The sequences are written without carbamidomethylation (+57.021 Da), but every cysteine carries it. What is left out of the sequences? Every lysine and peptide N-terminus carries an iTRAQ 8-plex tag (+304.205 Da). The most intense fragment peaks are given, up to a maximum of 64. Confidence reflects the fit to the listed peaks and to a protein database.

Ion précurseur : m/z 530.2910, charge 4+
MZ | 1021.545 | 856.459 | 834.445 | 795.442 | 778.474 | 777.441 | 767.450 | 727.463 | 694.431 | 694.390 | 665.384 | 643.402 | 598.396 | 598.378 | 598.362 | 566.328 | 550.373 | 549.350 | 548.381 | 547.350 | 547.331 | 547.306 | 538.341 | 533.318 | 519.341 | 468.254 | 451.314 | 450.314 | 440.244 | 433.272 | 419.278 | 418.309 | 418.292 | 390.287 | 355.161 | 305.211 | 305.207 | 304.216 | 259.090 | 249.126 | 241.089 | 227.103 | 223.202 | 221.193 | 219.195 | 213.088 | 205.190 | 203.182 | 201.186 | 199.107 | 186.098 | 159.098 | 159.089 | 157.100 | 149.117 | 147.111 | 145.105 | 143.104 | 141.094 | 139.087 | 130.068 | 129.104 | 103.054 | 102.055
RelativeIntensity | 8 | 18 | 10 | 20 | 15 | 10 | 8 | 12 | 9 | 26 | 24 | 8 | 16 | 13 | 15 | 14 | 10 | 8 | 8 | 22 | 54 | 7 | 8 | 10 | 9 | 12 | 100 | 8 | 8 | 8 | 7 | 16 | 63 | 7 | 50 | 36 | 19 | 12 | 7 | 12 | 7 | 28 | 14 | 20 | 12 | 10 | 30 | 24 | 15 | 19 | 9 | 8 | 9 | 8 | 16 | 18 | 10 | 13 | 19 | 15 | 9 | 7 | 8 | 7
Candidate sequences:
* IEFTPEQIEEFK | 0.99
Mods: only the fixed ones | Molecular formula: C84[13C]14H152N20[15N]2O29 | Monoisotopic mass: 2117.1506 Da | Mass error: -7.4 ppm | Backbone bonds with an ion: 8 of 11 | Protein match: Myosin light chain 3 (MYL3, A0ABI8AJM9) | Location: 54-65 | Taxon: Felis catus | Neutral mass: 2117.135 Da | Order not fixed by the main ion series: P5-E6, Q7-I8
Marked peaks: 102.055 [E immonium] | 305.207 [tag ion] | 418.292 [b1] | 451.314 [y1] | 519.341 [a2] | 547.331 [b2] | 598.378 [y2] | 694.390 [b3] | 767.450 [a4] | 777.441 [b4-H2O] | 795.442 [b4] | 856.459 [y4] | 1021.545 [b6]

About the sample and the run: Derived from Felis catus. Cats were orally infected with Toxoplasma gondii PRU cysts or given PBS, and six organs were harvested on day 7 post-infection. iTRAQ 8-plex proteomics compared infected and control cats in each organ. Recorded for this sample: time: 7 days post-infection. Proteolysis was carried out with trypsin. Analysis was carried out on TripleTOF 5600.